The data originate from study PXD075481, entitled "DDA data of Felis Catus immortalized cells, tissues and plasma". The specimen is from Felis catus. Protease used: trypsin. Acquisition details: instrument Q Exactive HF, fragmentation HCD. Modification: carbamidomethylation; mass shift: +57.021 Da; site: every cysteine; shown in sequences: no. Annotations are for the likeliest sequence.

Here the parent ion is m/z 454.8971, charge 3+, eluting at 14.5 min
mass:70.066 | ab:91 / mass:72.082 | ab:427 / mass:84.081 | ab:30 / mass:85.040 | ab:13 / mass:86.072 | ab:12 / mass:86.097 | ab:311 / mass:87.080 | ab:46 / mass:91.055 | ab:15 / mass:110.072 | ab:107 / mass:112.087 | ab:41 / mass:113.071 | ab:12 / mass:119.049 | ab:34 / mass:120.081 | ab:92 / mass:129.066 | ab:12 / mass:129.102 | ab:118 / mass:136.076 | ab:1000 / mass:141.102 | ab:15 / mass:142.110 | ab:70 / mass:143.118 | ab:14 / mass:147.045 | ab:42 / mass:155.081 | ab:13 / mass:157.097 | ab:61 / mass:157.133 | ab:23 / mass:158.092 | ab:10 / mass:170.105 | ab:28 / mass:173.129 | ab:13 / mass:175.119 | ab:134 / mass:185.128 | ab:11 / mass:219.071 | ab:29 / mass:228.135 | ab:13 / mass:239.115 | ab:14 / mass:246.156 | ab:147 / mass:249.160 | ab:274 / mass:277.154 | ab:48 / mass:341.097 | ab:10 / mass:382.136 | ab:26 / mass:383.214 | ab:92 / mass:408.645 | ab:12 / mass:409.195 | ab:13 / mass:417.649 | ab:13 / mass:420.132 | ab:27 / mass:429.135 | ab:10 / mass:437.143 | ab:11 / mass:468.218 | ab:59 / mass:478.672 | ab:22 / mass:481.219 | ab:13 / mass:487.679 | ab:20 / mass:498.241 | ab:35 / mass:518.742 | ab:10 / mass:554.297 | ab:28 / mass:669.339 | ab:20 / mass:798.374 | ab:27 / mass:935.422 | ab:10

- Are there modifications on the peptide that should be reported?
  No modifications to list.

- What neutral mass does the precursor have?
  Evaluating 3 × (m/z − 1.00728) gives 1361.669 Da.

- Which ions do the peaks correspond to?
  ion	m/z
y4	554.297
y5	669.339
y6	798.374
y7	935.422
y7++	468.218
y8++	518.742
b2	157.097
a2	129.102
int(GVA)	228.135
int(HED)	382.136
V immonium	72.082
L/I immonium	86.097
H immonium	110.072
R-NH3 immonium	112.087

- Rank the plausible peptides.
  1. VGVATHEDIHRE, firm

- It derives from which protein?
  Protein S100 (S100A8, A0ABI7WQM1), residues 113 to 124.

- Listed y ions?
  y4, y5, y6, y7 and y8.